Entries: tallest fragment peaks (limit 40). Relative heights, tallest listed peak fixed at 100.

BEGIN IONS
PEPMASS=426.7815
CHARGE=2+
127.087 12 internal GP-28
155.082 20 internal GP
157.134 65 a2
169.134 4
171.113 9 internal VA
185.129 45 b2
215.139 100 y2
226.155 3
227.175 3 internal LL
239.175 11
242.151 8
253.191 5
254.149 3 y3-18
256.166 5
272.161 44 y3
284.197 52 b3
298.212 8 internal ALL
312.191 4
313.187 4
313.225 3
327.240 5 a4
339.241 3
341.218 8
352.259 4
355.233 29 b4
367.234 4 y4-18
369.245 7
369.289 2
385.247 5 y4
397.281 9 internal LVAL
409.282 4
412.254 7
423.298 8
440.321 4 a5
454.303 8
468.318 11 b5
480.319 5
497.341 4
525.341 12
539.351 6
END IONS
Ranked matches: {"ALVALLGPV": "99%"}
Calculated monoisotopic mass: 851.5480 Da
Error: +0.5 ppm
Backbone bonds with an ion: 6 of 8
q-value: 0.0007
Neutral mass: 851.548 Da
Stretches of unproven order: A1-L2, P8-V9

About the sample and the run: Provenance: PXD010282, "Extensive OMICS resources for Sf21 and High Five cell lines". Species in the dataset: Spodoptera frugiperda and Trichoplusia ni. Peptides were generated by digestion with trypsin. Multiply charged fragments may be listed at their singly charged m/z, since the data were charge-deconvoluted.